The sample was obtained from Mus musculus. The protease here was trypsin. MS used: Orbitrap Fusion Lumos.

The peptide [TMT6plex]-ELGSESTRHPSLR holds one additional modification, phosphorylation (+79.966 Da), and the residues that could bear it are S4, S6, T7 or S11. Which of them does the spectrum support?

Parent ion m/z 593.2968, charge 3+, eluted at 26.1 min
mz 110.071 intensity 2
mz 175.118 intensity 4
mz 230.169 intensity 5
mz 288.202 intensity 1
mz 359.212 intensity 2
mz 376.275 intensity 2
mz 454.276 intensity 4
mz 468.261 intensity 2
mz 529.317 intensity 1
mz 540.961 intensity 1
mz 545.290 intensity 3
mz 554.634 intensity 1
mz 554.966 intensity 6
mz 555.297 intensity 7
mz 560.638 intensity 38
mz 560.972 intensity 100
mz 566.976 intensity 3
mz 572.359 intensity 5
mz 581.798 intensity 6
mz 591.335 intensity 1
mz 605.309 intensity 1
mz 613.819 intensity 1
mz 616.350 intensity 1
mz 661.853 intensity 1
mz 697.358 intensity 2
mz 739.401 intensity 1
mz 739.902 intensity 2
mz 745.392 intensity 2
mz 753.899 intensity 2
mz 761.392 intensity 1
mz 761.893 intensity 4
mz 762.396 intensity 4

When tested against b8++ at 545.290 and b9++ at 613.819, the placement at S11 holds and the placement at T7 does not. It is S11, and not S6, that fits b8++ at 545.290 and b9++ at 613.819. b8++ at 545.290, b9++ at 613.819 and b5 at 745.392 can be matched with the modification on S11, but not with it on S4. The modification is assigned to S11: [TMT6plex]-ELGSESTRHPS[Phospho]LR.

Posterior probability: 99%
Peak assignments:
- parent-H3PO4+++, 560.64
- tag ion, 230.17
- y1, 175.12
- y4-H3PO4, 454.28
- b8++, 545.29
- y8-H3PO4++, 468.26
- b1, 359.21
- b5, 745.39
- immonium H, 110.07
- y5-H3PO4, 591.34
- y2, 288.20
- b9-NH3++, 605.31
- b3, 529.32
- b9++, 613.82
- b4, 616.35